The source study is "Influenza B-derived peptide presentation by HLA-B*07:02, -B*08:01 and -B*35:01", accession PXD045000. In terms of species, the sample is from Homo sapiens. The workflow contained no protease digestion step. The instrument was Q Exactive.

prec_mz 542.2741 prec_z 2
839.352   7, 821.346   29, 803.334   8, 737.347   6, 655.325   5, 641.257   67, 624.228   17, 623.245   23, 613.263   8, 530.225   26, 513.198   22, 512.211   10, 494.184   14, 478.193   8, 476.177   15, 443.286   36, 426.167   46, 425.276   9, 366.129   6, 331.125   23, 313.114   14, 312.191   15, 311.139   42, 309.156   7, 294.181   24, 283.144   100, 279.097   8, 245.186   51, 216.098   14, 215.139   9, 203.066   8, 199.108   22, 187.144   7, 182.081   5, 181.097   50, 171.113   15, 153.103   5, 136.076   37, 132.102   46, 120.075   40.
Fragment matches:
132.102: y1
136.076: imm(Y)
171.113: int PT-CO
181.097: int PT-H2O
187.144: int TL-CO
199.108: int PT
203.066: int DS
215.139: int TL
216.098: int SQ
245.186: y2
279.097: int YD
283.144: a2
294.181: int PTL-H2O
311.139: b2
312.191: int PTL
313.114: int DSQ-H2O
331.125: int DSQ
366.129: int YDS
425.276: y4-H2O
426.167: b3
443.286: y4
494.184: int YDSQ
513.198: b4
613.263: a5
623.245: b5-H2O
624.228: b5-NH3
641.257: b5
821.346: b7-H2O
839.352: b7
Sequence: FYDSQPTLI
Probability: 99%
Modifications: none
Precursor error: +4.8 ppm
Explained intensity: 85%
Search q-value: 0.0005
Protein's organism: Homo sapiens
Precursor neutral mass: 1082.534 Da